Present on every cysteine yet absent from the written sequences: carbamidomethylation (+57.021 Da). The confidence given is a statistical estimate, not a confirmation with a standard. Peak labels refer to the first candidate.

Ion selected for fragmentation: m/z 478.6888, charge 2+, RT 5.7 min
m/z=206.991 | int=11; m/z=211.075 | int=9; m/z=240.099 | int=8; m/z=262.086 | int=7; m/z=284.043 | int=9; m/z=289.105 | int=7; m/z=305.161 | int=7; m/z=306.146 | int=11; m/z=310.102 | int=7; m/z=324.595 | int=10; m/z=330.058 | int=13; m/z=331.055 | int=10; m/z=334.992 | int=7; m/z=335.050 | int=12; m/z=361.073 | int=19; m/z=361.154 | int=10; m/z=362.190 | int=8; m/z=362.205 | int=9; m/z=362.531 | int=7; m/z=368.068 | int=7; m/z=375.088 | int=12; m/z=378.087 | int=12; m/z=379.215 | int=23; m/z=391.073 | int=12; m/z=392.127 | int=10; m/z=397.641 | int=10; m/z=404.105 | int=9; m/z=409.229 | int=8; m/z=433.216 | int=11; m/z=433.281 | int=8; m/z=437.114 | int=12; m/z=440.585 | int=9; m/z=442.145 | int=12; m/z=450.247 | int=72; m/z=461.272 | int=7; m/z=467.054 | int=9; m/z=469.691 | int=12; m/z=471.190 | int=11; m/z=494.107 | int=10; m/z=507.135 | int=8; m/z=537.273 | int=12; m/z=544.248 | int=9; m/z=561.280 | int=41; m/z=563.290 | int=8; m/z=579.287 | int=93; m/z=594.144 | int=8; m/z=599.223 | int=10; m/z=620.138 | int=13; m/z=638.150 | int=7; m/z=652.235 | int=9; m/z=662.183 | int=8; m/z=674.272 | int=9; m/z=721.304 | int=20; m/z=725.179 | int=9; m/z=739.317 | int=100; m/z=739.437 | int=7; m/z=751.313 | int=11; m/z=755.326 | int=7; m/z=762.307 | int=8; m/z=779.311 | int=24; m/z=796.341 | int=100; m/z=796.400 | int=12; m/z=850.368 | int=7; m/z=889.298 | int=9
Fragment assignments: y3 +GFR = 379.215; y4 +A = 450.247; y5 +E = 579.287; y6 +C = 739.317; y7 +G = 796.341; b3 +CGC = 378.087; b4 +E = 507.135; y2-NH3 = 305.161; y4-NH3 = 433.216; y5-H2O = 561.280; y6-H2O = 721.304; y6-H2O++ = 361.154; y7-NH3 = 779.311; precursor-H2O++ = 469.691
Match: CGCEAGFR (secure, 99%)
Modifications: only the fixed ones | Theoretical neutral mass: 955.3640 Da | Precursor mass error: -1.0 ppm | Matched intensity: 53% | Bonds covered: 5 of 7 | Order taken from the database: G6-R8

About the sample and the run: Proteins were subjected to digestion with trypsin. The data come from timsTOF Pro.